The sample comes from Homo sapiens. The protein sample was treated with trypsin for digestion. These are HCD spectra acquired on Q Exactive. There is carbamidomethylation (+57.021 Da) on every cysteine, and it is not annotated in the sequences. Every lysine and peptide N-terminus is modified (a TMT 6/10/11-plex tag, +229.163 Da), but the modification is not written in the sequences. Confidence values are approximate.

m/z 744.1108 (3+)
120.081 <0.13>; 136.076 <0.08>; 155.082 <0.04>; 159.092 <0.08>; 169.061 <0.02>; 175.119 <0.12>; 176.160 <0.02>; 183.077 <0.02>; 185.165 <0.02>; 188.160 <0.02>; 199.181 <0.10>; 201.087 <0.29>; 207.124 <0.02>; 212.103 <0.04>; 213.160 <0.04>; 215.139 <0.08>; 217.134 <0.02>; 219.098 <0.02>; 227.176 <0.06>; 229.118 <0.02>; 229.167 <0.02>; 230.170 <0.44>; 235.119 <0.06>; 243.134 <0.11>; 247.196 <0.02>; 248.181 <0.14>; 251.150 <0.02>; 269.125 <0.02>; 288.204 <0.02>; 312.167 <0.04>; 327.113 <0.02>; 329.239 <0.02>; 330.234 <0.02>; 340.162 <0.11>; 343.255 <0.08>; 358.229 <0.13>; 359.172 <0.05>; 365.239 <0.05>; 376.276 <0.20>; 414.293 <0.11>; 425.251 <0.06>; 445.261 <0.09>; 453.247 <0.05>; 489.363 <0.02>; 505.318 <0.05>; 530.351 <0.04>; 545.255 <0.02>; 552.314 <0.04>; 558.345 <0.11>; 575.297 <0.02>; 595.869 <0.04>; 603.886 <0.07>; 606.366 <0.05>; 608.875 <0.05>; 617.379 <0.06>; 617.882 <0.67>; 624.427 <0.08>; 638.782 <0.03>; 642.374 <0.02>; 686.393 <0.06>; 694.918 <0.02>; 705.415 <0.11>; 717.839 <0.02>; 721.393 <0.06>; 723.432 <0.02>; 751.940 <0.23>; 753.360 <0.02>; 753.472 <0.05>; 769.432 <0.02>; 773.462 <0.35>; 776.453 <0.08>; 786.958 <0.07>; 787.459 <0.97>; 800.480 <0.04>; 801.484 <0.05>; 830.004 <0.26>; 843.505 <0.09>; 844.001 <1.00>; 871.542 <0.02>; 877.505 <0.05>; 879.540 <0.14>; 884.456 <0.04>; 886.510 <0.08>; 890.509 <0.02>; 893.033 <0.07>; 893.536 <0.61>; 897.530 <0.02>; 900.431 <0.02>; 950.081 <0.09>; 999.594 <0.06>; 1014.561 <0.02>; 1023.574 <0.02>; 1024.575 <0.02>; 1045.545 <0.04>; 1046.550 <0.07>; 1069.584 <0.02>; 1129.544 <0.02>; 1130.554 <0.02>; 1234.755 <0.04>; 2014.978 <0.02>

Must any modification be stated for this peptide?
Negative.

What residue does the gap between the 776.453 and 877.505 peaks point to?
The residue mass of threonine (T) is 101.048, which matches the gap of 101.052.

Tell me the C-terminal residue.
Alanine (A)

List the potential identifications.
QSLFATKPGGGALVLLEA (confidence 99%)

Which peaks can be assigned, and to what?
219.10	y(2) +EA
358.23	b(1) +Q
445.26	b(2) +S
558.35	b(3) +L
705.42	b(4) +F
776.45	b(5) +A
877.51	b(6) +T
1234.76	b(7) +K
617.88	b(7) 2+
694.92	b(9) 2+ +PG
723.43	b(10) 2+ +G
751.94	b(11) 2+ +G
787.46	b(12) 2+ +A
844.00	b(13) 2+ +L
893.54	b(14) 2+ +V
950.08	b(15) 2+ +L
201.09	y(2)-H2O
608.88	b(7)-H2O 2+
330.23	a(1)
530.35	a(3)
155.08	internal-PG
185.17	internal-LV-CO
199.18	internal-LL-CO
212.10	internal-PGG
213.16	internal-LV
215.14	internal-LE-CO
227.18	internal-LL
243.13	internal-LE
269.13	internal-PGGG
340.16	internal-PGGGA
453.25	internal-PGGGAL
120.08	imm(F)
230.17	whole tag

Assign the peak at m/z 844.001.
The peak at m/z 844.001 comes from b(13) 2+, that is, the first 13 residues (QSLFATKPGGGAL), charge 2+.

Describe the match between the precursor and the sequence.
Against the calculated m/z of 744.1119, the error is -1.5 ppm.